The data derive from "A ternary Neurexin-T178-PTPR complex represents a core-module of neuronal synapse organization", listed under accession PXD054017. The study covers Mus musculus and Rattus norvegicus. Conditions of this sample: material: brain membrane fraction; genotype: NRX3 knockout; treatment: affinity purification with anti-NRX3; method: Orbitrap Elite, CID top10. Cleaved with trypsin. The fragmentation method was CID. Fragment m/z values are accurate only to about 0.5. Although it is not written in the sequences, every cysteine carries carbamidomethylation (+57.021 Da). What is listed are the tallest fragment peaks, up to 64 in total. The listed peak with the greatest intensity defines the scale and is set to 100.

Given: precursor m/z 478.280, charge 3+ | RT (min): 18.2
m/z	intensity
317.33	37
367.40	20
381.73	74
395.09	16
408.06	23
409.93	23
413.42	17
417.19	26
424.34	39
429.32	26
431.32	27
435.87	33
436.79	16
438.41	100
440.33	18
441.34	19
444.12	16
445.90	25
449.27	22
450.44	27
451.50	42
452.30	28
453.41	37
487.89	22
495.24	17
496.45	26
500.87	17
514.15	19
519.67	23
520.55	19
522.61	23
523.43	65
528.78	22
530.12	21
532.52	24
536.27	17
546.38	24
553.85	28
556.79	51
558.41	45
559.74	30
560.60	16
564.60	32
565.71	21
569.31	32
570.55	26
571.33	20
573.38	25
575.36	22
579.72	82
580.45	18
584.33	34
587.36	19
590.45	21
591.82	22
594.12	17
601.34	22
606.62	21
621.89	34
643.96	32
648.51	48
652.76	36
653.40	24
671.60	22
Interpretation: HKETHEIVAIKK (prob. 99%)
Calculated mass: 1431.8198 Da; Residues the ladder does not order: T4-H5
What each peak is: {"317.33": "b5++", "381.73": "b6++", "395.09": "b3", "438.41": "b7++", "487.89": "b8++", "523.43": "b9++", "558.41": "y5", "579.72": "b10++", "584.33": "y10++", "643.96": "b11++", "648.51": "y11++", "671.60": "y6"}